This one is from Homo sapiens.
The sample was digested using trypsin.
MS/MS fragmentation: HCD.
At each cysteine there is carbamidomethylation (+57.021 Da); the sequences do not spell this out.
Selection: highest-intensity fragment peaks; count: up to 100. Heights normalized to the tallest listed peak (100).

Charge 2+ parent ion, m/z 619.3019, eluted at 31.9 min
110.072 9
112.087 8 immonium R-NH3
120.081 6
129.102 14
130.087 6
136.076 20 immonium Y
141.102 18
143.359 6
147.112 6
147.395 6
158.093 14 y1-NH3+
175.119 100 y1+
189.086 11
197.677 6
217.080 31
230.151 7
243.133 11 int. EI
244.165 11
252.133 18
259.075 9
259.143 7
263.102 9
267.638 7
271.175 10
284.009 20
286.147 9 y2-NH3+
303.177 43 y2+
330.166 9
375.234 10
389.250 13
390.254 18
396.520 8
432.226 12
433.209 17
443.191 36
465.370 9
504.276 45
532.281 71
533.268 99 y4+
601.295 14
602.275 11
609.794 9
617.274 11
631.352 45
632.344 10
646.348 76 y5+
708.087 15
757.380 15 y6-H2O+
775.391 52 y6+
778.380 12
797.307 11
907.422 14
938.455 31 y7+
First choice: (+42.01)-EKYEITEQR
Match probability: 99%
Modified residues: acetylation on the N-terminus | Formula: C53H84N14O20 | Precursor error: -7.6 ppm | Share of listed intensity explained: 43% | Cleavages seen: 6 of 8 | Taxon: Homo sapiens | Precursor neutral mass: 1236.589 Da | Order not fixed by the main ion series: E1-K2, T6-E7